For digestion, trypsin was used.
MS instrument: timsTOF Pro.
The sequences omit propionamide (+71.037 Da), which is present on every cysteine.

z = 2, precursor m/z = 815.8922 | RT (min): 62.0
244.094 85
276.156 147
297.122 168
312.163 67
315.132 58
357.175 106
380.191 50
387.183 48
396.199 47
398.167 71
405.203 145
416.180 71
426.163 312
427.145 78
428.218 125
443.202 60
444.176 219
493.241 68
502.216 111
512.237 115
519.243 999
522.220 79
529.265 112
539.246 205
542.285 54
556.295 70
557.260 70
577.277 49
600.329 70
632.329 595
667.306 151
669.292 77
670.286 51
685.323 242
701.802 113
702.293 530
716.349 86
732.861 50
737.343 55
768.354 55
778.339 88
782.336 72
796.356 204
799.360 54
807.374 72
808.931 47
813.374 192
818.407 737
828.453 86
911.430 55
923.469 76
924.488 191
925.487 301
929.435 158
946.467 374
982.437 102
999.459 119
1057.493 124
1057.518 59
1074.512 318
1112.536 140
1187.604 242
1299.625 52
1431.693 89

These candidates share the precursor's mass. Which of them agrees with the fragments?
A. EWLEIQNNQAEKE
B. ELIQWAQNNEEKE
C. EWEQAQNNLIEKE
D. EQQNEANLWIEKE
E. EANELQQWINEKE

Which one? E, EANELQQWINEKE. Matches among the b and y ions: 2 for A, 2 for B, 2 for C, 2 for D and 15 for E.

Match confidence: almost certain, 99%
Assigned peaks: int(NE) (244.09), y2 (276.16), b3-H2O (297.12), b3 (315.13), y3-H2O (387.18), y3 (405.20), a4 (416.18), b4-H2O (426.16), b4-NH3 (427.15), int(ANEL) (428.22), b4 (444.18), y4-NH3 (502.22), y4 (519.24), a5 (529.27), b5-H2O (539.25), b5 (557.26), y5 (632.33), b6-H2O (667.31), b6 (685.32), b7-NH3 (796.36), parent-NH3++ (807.37), b7 (813.37), y6 (818.41), y7-NH3 (929.44), y7 (946.47), b8-NH3 (982.44), b8 (999.46), y8-NH3 (1057.49), y8 (1074.51), b9 (1112.54), y9 (1187.60), y10-NH3 (1299.63)